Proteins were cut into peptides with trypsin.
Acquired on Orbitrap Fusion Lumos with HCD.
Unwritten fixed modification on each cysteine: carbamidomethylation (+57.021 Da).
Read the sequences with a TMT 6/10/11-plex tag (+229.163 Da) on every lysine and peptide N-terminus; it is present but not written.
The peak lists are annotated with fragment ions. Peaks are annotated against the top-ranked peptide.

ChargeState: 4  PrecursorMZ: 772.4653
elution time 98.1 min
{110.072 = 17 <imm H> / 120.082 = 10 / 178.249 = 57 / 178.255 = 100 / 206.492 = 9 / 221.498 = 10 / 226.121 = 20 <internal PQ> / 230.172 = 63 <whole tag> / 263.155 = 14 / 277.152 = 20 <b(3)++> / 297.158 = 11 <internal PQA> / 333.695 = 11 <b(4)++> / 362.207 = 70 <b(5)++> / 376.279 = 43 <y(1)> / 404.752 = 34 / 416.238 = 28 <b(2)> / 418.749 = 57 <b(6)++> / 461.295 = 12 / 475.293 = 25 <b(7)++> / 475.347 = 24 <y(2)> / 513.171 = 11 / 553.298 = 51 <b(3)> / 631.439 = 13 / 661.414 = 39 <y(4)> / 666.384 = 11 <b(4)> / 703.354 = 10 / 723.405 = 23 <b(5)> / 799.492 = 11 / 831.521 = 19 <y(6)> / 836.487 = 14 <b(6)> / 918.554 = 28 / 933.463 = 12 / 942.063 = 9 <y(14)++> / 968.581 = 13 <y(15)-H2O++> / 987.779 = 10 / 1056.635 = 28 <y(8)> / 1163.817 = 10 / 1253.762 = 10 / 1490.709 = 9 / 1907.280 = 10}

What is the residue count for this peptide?
The peptide is 24 residues long.

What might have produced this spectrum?
* ADHIGLILAAESGKPVPQAVGEVK	firm

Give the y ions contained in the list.
y1, y2, y4, y6, y8 and y14.